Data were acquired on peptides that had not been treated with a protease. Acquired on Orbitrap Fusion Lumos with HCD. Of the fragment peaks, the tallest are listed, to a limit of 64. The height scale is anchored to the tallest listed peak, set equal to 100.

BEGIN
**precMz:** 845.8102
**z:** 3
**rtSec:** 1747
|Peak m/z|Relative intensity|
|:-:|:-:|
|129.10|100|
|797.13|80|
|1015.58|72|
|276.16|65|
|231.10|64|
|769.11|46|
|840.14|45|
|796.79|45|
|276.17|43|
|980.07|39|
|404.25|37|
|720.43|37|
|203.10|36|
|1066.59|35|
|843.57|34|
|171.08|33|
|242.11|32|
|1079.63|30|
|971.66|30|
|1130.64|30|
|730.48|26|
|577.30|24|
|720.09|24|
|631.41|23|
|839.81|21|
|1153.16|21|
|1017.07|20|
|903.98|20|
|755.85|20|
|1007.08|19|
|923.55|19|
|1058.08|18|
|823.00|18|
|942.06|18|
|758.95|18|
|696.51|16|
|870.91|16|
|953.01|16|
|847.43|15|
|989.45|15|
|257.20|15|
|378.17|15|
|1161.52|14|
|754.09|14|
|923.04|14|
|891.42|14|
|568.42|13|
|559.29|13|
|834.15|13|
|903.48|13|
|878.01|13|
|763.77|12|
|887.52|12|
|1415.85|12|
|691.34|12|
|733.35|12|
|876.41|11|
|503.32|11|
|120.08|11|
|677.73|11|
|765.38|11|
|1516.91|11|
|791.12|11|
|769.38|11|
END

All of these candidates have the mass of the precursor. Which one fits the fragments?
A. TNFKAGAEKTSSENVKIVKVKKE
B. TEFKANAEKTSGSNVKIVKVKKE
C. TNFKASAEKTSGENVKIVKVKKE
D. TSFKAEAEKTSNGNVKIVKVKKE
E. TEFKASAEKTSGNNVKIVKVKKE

The answer is B.

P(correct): 99%
Peak annotations:
- 276.16: y2
- 404.25: y3
- 503.32: y4
- 631.41: y5
- 730.48: y6
- 843.57: y7
- 971.66: y8
- 1415.85: y13
- 1516.91: y14
- 758.95: y14²⁺
- 823.00: y15²⁺
- 887.52: y16²⁺
- 923.04: y17²⁺
- 980.07: y18²⁺
- 1015.58: y19²⁺
- 1079.63: y20²⁺
- 720.09: y20³⁺
- 1153.16: y21²⁺
- 769.11: y21³⁺
- 231.10: b2
- 378.17: b3
- 577.30: b5
- 691.34: b6
- 891.42: b8
- 733.35: b14²⁺
- 903.48: b17²⁺
- 953.01: b18²⁺
- 1066.59: b20²⁺
- 1130.64: b21²⁺
- 1007.08: y19-NH3²⁺
- 559.29: b5-H2O
- 1058.08: b20-NH3²⁺
- 203.10: a2
- 839.81: precursor-H2O³⁺
- 840.14: precursor-NH3³⁺
- 257.20: internal KK
- 276.17: internal FK
- 120.08: Imm-F
- 720.43: y20³⁺ M+1
- 903.98: b17²⁺ M+1
- 923.55: y17²⁺ M+1